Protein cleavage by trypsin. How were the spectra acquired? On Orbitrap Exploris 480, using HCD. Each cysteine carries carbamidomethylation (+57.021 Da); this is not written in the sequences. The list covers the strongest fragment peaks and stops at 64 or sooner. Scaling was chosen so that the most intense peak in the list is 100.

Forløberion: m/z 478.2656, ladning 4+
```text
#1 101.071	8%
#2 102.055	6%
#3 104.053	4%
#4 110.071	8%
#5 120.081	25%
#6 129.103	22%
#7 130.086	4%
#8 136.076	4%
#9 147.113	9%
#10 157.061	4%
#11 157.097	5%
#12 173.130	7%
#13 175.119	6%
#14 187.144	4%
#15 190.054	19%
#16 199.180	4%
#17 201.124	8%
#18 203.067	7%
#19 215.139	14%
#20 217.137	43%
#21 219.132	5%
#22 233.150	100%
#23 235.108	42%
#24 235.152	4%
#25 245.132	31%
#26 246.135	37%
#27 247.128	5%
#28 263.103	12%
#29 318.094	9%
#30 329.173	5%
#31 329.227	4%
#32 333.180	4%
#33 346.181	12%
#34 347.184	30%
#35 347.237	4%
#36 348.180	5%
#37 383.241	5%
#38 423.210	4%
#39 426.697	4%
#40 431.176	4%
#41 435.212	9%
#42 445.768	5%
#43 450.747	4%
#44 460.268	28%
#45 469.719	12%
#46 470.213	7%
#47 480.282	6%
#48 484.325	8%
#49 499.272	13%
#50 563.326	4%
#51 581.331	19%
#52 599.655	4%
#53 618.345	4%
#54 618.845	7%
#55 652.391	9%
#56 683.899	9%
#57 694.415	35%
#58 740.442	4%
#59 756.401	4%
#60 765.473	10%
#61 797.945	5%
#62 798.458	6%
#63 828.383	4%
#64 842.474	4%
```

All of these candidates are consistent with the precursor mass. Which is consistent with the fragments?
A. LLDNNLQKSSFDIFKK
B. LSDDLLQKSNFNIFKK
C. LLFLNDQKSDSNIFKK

LSDDLLQKSNFNIFKK, labeled B.

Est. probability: 0.99
Annotated peaks:
- immonium Q, 101.071
- immonium F, 120.081
- y1-H2O, 129.103
- y1-NH3, 130.086
- y1, 147.113
- a2, 173.130
- b2, 201.124
- y5+++, 217.137
- b4, 431.176
- y8++, 499.272
- y9++, 563.326
- y15+++, 599.655
- y10-H2O++, 618.345
- y10-NH3++, 618.845
- y11++, 683.899
- y12++, 740.442
- y13++, 797.945